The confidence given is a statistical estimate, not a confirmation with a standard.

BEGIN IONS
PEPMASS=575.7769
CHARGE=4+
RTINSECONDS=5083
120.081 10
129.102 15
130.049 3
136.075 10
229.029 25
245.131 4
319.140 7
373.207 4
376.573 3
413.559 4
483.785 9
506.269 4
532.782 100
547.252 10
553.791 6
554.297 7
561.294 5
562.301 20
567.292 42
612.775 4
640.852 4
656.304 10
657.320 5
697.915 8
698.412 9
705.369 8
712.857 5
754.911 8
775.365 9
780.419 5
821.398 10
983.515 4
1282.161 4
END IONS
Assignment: KYDVGGGERFDSLTDLVEHY
Probability correct: 0.90
Other possibilities: n/a
Precursor mass error: +1.2 ppm
Share of listed intensity explained: 15%
Bond coverage: 5 of 19
Protein: Tyrosine-protein phosphatase non-receptor type 11 (PTPN11, Q06124)
Organism: Homo sapiens
Measured neutral mass: 2299.078 Da
Order not shown by the fragments: K1-V4, G5-S12, L13-T14, D15-L16, V17-E18, H19-Y20
Peak identities: y4 at 547.252; b12(2+) at 656.304; imm. F at 120.081; imm. Y at 136.075; y6 at 775.365; y2 at 319.140; b4 at 506.269

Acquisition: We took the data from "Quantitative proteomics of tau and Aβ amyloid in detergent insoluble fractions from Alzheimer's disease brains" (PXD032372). This sample is of Homo sapiens origin. Conditions of this sample: material: frontal cortex; clinical group: Alzheimer's disease. Enzyme used for proteolysis: Lys-N. How were the spectra acquired? On Orbitrap Eclipse, using HCD.